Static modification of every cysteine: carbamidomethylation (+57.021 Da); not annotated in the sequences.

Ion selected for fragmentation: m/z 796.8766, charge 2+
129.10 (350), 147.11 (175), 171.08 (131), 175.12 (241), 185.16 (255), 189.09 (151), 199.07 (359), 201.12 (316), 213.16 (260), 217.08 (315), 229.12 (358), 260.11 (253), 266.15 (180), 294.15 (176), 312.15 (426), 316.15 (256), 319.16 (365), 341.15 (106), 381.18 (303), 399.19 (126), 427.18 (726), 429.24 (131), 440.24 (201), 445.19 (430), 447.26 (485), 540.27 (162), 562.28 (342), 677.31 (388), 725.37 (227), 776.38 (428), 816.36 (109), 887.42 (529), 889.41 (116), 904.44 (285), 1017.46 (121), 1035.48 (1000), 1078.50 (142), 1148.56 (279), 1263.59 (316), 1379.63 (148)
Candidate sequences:
1) ESLDIMQVDDKGDK	99%
Theoretical neutral mass: 1591.7400 Da
Mass error: -0.8 ppm
Intensity explained: 77%
Backbone bonds with an ion: 11 of 13
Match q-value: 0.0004
Observed mass: 1591.739 Da
Stretches of unproven order: E1-S2, G12-D13
Interpreted peaks:
y9 1035.48
b4-H2O 427.18
y8-NH3 887.42
y4 447.26
b4 445.19
y7 776.38
b3-H2O 312.15
y6 677.31
y3 319.16
b2-H2O 199.07
int LD 229.12
y1-H2O 129.10
y5 562.28
int SL 201.12
y11 1263.59
b2 217.08
y8 904.44
y10 1148.56
int SLD 316.15
int MQ 260.11
y1 147.11
b5-H2O 540.27
a2 189.09
y4-H2O 429.24
y9-H2O 1017.46

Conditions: The study covers Spodoptera frugiperda and Trichoplusia ni. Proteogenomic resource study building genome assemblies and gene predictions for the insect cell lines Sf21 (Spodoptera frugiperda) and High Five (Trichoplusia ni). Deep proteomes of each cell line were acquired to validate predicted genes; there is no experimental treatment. The protease used was trypsin. The peak lists were processed by MaxQuant, which moves fragments of known charge to their 1+ m/z.